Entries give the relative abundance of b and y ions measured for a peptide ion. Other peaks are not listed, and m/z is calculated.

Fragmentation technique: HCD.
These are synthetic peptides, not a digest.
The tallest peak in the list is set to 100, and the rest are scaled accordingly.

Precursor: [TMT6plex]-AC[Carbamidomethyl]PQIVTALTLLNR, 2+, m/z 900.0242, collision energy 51
1. 175.1190:55 [y1]
2. 289.1619:8 [y2]
3. 301.2073:78 [b1]
4. 402.2459:8 [y3]
5. 461.2380:100 [b2]
6. 515.3300:5 [y4]
7. 558.2907:6 [b3]
8. 616.3777:3 [y5]
9. 686.3493:77 [b4]
10. 729.4617:2 [y6]
11. 799.4333:24 [b5]
12. 898.5018:7 [b6]
13. 901.5466:2 [y8]
14. 999.5494:3 [b7]
15. 1000.6149:3 [y9]
16. 1070.5865:1 [b8]

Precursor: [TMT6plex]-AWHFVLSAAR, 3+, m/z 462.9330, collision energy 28
1. 175.1190:7 [y1]
2. 246.1561:1 [y2]
3. 301.2073:4 [b1]
4. 312.6764:100 [b3²⁺]
5. 317.1932:5 [y3]
6. 382.2267:1 [y7²⁺]
7. 386.2106:75 [b4²⁺]
8. 404.2252:34 [y4]
9. 435.7448:27 [b5²⁺]
10. 450.7561:3 [y8²⁺]
11. 487.2866:10 [b2]
12. 492.2869:5 [b6²⁺]
13. 517.3093:79 [y5]
14. 535.8029:2 [b7²⁺]
15. 616.3777:51 [y6]
16. 624.3455:41 [b3]
17. 763.4461:20 [y7]
18. 771.4139:2 [b4]

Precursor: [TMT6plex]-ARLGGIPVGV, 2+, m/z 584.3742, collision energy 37
1. 118.0863:4 [y1]
2. 175.1077:13 [y2]
3. 274.1761:5 [y3]
4. 301.2073:1 [b1]
5. 342.7213:10 [b5²⁺]
6. 371.2289:32 [y4]
7. 399.2634:22 [b6²⁺]
8. 447.7898:100 [b7²⁺]
9. 457.3084:2 [b2]
10. 497.3240:45 [b8²⁺]
11. 525.8347:23 [b9²⁺]
12. 627.4139:1 [b4]
13. 684.4354:11 [b5]
14. 797.5195:37 [b6]
15. 867.5411:1 [y9]
16. 894.5723:1 [b7]
17. 993.6407:4 [b8]
18. 1050.6621:3 [b9]

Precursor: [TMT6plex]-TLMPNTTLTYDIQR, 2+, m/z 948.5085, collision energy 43
1. 175.1190:45 [y1]
2. 303.1775:11 [y2]
3. 331.2179:100 [b1]
4. 416.2616:58 [y3]
5. 444.3019:81 [b2]
6. 531.2885:6 [y4]
7. 575.3424:51 [b3]
8. 694.3519:4 [y5]
9. 786.4381:8 [b5]
10. 795.3995:5 [y6]
11. 887.4858:4 [b6]
12. 908.4836:6 [y7]
13. 988.5335:4 [b7]
14. 1009.5313:3 [y8]
15. 1110.5790:3 [y9]
16. 1321.6747:14 [y11]
17. 1452.7151:2 [y12]
18. 1565.7992:2 [y13]

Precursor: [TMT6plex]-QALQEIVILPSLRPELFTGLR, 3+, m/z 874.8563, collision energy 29
1. 175.1190:60 [y1]
2. 358.2288:40 [b1]
3. 429.2659:40 [b2]
4. 542.3500:40 [b3]
5. 693.3986:20 [y12²⁺]
6. 706.4246:20 [y6]
7. 799.4511:60 [b5]
8. 846.0245:40 [b13²⁺]
9. 912.5352:80 [b6]
10. 932.5200:40 [y8]
11. 959.0721:20 [b15²⁺]
12. 977.0802:20 [y17²⁺]
13. 1011.6036:60 [b7]
14. 1041.1095:60 [y18²⁺]
15. 1097.6515:60 [y19²⁺]
16. 1124.6876:40 [b8]
17. 1133.1700:100 [y20²⁺]
18. 1168.1830:20 [b19²⁺]
19. 1224.7250:40 [b20²⁺]

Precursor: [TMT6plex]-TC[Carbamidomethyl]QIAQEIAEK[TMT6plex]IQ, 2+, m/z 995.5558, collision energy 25
1. 331.2179:6 [b1]
2. 491.2485:3 [b2]
3. 617.4184:11 [y3]
4. 619.3071:7 [b3]
5. 732.3912:12 [b4]
6. 746.4610:5 [y4]
7. 803.4283:8 [b5]
8. 817.4981:9 [y5]
9. 865.9792:38 [b11²⁺]
10. 922.5212:100 [b12²⁺]
11. 930.5822:6 [y6]
12. 931.4869:7 [b6]
13. 1059.6248:5 [y7]
14. 1060.5294:6 [b7]
15. 1173.6135:6 [b8]
16. 1187.6833:5 [y8]
17. 1244.6506:3 [b9]
18. 1258.7205:10 [y9]
19. 1371.8044:2 [y10]
20. 1373.6932:4 [b10]
21. 1499.8630:1 [y11]
22. 1659.8937:1 [y12]

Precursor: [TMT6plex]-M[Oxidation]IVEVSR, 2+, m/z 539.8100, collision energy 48
1. 175.1190:100 [y1]
2. 262.1510:16 [y2]
3. 361.2194:41 [y3]
4. 377.2056:11 [b1]
5. 490.2897:9 [b2]
6. 589.3304:11 [y5]
7. 702.4145:11 [y6]
8. 718.4007:3 [b4]

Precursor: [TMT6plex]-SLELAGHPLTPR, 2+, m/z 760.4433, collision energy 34
1. 175.1190:17 [y1]
2. 272.1717:46 [y2]
3. 317.2022:66 [b1]
4. 373.2194:15 [y3]
5. 430.2863:37 [b2]
6. 469.2689:64 [b7²⁺]
7. 517.7952:14 [b8²⁺]
8. 559.3289:100 [b3]
9. 574.3373:30 [b9²⁺]
10. 583.3562:90 [y5]
11. 602.3458:9 [y11²⁺]
12. 624.8611:35 [b10²⁺]
13. 672.4130:59 [b4]
14. 720.4152:29 [y6]
15. 743.4501:66 [b5]
16. 777.4366:54 [y7]
17. 800.4716:76 [b6]
18. 848.4737:46 [y8]
19. 937.5305:78 [b7]
20. 961.5578:61 [y9]
21. 1090.6003:41 [y10]
22. 1147.6672:6 [b9]
23. 1203.6844:32 [y11]
24. 1248.7150:10 [b10]

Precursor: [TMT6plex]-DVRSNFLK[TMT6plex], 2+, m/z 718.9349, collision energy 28
1. 345.1971:6 [b1]
2. 376.2757:10 [y1]
3. 444.2656:2 [b2]
4. 489.3598:4 [y2]
5. 497.3058:2 [y6²⁺]
6. 546.8400:100 [y7²⁺]
7. 600.3667:3 [b3]
8. 636.4282:3 [y3]
9. 687.3987:1 [b4]
10. 750.4711:3 [y4]
11. 837.5032:6 [y5]
12. 948.5101:2 [b6]
13. 1061.5941:3 [b7]
14. 1092.6727:5 [y7]

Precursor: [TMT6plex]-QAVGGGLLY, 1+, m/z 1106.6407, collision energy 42
1. 358.2288:100 [b1]
2. 429.2659:72 [b2]
3. 528.3343:18 [b3]
4. 585.3558:11 [b4]
5. 642.3773:18 [b5]
6. 699.3987:25 [b6]
7. 812.4828:4 [b7]

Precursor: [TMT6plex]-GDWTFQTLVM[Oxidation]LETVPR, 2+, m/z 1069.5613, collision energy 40
1. 175.1190:21 [y1]
2. 272.1717:39 [y2]
3. 287.1917:14 [b1]
4. 371.2401:13 [y3]
5. 402.2186:100 [b2]
6. 472.2878:30 [y4]
7. 588.2979:23 [b3]
8. 601.3304:5 [y5]
9. 689.3456:35 [b4]
10. 714.4145:10 [y6]
11. 836.4140:23 [b5]
12. 964.4726:23 [b6]
13. 1065.5203:20 [b7]
14. 1178.6044:11 [b8]
15. 1277.6727:7 [b9]

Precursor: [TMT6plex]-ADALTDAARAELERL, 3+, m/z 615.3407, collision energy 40
1. 132.1019:7 [y1]
2. 288.2030:33 [y2]
3. 301.2073:21 [b1]
4. 416.2343:82 [b2]
5. 417.2456:37 [y3]
6. 443.7589:3 [y7²⁺]
7. 479.2774:4 [y8²⁺]
8. 487.2714:100 [b3]
9. 514.7960:98 [y9²⁺]
10. 530.3297:24 [y4]
11. 557.8063:13 [b9²⁺]
12. 572.3094:4 [y10²⁺]
13. 593.3249:4 [b10²⁺]
14. 600.3555:57 [b4]
15. 622.8333:4 [y11²⁺]
16. 657.8462:39 [b11²⁺]
17. 659.3723:16 [y5]
18. 679.3754:3 [y12²⁺]
19. 701.4031:13 [b5]
20. 714.3882:16 [b12²⁺]
21. 714.8939:33 [y13²⁺]
22. 730.4094:31 [y6]
23. 772.4073:9 [y14²⁺]
24. 778.9095:28 [b13²⁺]
25. 816.4301:79 [b6]
26. 887.4672:9 [b7]
27. 958.5043:4 [b8]
28. 1244.6593:1 [y11]

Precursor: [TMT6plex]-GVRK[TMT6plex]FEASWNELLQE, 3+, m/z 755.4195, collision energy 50
1. 148.0604:58 [y1]
2. 271.6842:3 [b3²⁺]
3. 276.1190:18 [y2]
4. 287.1917:33 [b1]
5. 386.2601:30 [b2]
6. 450.3132:12 [b4²⁺]
7. 523.8474:9 [b5²⁺]
8. 542.3612:33 [b3]
9. 588.3687:97 [b6²⁺]
10. 623.8873:48 [b7²⁺]
11. 667.4033:97 [b8²⁺]
12. 760.4429:21 [b9²⁺]
13. 817.4644:100 [b10²⁺]
14. 881.9857:9 [b11²⁺]
15. 1175.7301:6 [b6]

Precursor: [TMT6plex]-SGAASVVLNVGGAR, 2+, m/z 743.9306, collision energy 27
1. 175.1190:71 [y1]
2. 317.2022:86 [b1]
3. 360.1990:43 [y4]
4. 445.2608:57 [b3]
5. 516.2979:86 [b4]
6. 573.3104:29 [y6]
7. 603.3300:29 [b5]
8. 686.3944:43 [y7]
9. 702.3984:100 [b6]
10. 785.4628:71 [y8]
11. 801.4668:100 [b7]
12. 914.5508:71 [b8]
13. 971.5632:57 [y10]
14. 1028.5938:43 [b9]
15. 1042.6003:71 [y11]
16. 1127.6622:43 [b10]
17. 1170.6589:71 [y13]
18. 1312.7422:14 [b13]